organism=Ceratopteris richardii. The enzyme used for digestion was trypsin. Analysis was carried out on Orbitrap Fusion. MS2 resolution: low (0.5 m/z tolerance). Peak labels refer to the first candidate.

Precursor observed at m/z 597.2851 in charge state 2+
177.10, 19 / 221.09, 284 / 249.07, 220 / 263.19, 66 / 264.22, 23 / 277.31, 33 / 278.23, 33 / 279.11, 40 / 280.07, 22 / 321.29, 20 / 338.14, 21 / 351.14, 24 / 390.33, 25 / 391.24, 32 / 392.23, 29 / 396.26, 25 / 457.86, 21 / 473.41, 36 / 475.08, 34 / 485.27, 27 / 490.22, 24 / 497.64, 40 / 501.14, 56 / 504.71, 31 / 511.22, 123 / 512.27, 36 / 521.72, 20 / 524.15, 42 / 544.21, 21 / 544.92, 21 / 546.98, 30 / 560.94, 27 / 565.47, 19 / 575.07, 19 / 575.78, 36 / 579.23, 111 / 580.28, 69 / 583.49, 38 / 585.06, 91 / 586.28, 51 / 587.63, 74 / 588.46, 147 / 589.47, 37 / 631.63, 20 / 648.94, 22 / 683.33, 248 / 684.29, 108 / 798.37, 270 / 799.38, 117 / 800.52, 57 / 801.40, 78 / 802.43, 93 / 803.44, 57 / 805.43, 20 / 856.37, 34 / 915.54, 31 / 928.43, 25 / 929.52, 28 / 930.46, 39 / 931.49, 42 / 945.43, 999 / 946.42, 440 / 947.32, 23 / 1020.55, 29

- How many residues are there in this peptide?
  Length: 9 residues.

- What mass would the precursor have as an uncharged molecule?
  By the relation M = (m/z − 1.00728) × 2, M is 1192.556 Da.

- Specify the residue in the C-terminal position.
  Arginine (R)

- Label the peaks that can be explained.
  221.09 (a2); 249.07 (b2); 338.14 (y2); 396.26 (b3); 485.27 (y3); 511.22 (b4); 512.27 (b4 13C); 588.46 (p-H2O++); 683.33 (y5); 684.29 (y5 13C); 798.37 (y6); 799.38 (y6 13C); 856.37 (b7); 928.43 (y7-NH3); 945.43 (y7); 946.42 (y7 13C)

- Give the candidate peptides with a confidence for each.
  TFFDPTFYR
P(correct): 0.99